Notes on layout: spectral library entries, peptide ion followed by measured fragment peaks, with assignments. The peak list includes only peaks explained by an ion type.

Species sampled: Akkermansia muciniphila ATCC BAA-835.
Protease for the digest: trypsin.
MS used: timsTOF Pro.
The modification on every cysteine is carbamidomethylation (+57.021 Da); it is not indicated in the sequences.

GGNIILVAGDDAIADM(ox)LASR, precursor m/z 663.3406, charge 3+
• 326.2415(40) (ILV internal)
• 333.1859(70) (y3)
• 342.1750(165) (b4)
• 354.6711(38) (y6++)
• 359.1160(68) (AGDD internal)
• 371.1888(59) (DAIA internal)
• 390.1872(56) (y7++)
• 427.2653(60) (a5)
• 438.2261(51) (b5-NH3)
• 446.2665(62) (y4)
• 455.2595(285) (b5)
• 568.3393(136) (b6)
• 593.3054(58) (y5)
• 667.4082(122) (b7)
• 708.3304(468) (y6)
• 710.8399(116) (y14++)
• 715.3707(164) (y7-CH4SO)
• 779.3682(999) (y7)
• 823.9195(60) (y16++)
• 828.4488(41) (y8-CH4SO)
• 892.4516(274) (y8)
• 963.4812(59) (y9)
Conf.: secure

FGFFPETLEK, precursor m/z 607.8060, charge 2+
• 205.0966(30) (b2)
• 267.1477(46) (FF-CO internal)
• 276.1561(14) (y2)
• 295.1457(14) (FF internal)
• 310.1388(18) (PET-H2O internal)
• 324.1711(27) (a3)
• 328.1503(26) (PET internal)
• 352.1649(243) (b3)
• 358.6956(54) (y6++)
• 389.2362(10) (y3)
• 441.2337(27) (PETL internal)
• 471.2385(149) (a4)
• 490.2833(43) (y4)
• 499.2319(38) (b4)
• 505.7626(17) (y8++)
• 506.2635(19) (y8++ 13C)
• 570.2732(46) (PETLE internal)
• 619.3284(41) (y5)
• 698.3708(31) (y6-H2O)
• 716.3793(999) (y6)
• 863.4488(334) (y7)
• 921.4428(12) (b8-H2O)
• 1010.5152(35) (y8)
• 1011.5214(36) (y8 13C)
• 1067.5382(91) (y9)
• 1214.6050(132) (precursor)
Conf.: secure

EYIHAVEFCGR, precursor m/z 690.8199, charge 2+
• 232.1369(13) (y2)
• 406.1974(18) (b3)
• 525.2394(10) (b4-H2O)
• 539.2413(18) (y4)
• 543.2534(26) (b4)
• 614.2891(69) (b5)
• 668.2764(84) (y5)
• 767.3489(87) (y6)
• 838.3832(129) (y7)
• 975.4386(171) (y8)
• 1380.6334(999) (precursor)
Conf.: secure

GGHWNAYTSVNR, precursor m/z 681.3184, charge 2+
• 252.1105(42) (b3)
• 438.1873(39) (b4)
• 475.2618(16) (y4)
• 552.2299(25) (b5)
• 576.3040(17) (y5)
• 623.2651(24) (b6)
• 624.2997(52) (y10++)
• 672.3078(22) (precursor-H2O++)
• 739.3680(40) (y6)
• 786.3295(12) (b7)
• 810.4078(33) (y7)
• 924.4491(77) (y8)
• 1110.5286(23) (y9)
• 1361.6296(999) (precursor)
Conf.: secure